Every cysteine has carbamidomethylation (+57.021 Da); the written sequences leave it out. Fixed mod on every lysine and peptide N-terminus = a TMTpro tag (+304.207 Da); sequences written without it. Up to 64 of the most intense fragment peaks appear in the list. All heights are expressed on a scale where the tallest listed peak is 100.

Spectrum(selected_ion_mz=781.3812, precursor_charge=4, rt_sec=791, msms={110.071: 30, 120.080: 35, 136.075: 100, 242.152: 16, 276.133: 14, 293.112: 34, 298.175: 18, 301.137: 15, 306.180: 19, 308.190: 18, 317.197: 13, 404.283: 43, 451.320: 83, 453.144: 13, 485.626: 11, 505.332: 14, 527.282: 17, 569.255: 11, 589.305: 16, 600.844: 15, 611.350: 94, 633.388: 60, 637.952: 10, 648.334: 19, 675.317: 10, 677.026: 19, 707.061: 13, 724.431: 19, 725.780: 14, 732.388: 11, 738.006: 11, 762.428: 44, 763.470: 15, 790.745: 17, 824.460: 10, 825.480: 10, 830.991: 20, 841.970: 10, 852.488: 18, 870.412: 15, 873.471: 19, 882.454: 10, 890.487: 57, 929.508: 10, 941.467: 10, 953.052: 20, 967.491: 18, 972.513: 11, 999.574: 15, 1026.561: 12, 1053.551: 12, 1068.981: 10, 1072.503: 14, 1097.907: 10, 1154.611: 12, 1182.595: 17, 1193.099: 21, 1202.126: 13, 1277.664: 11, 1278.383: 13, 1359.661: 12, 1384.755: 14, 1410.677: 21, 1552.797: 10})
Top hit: VTQEQYELYCEMGSTFQLCK (prob. 0.99)
Chemical formula: C124[13C]14H214N28[15N]4O43S3
Precursor mass error: -3.2 ppm
Measured neutral mass: 3121.496 Da
Stretches of unproven order: L8-T15
Matched peaks:
451.320  y1
611.350  y2
306.180  y2++
724.431  y3
852.488  y4
999.574  y5
404.283  b1
505.332  b2
633.388  b3
762.428  b4
890.487  b5
1053.551  b6
1182.595  b7
873.471  b5-NH3
1277.664  b8-H2O
242.152  internal QL
276.133  internal FQ
293.112  internal YE
453.144  internal YCE
120.080  immonium F
136.075  immonium Y

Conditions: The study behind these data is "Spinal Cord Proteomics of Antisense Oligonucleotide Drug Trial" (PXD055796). The specimen is from Homo sapiens. Sample conditions: run type: fraction series; material: spinal cord tissue; extract: high-pH reversed-phase peptide fraction; fraction: 86. The protease used was trypsin. For these measurements the instrument was Orbitrap Astral and fragmentation was done by HCD.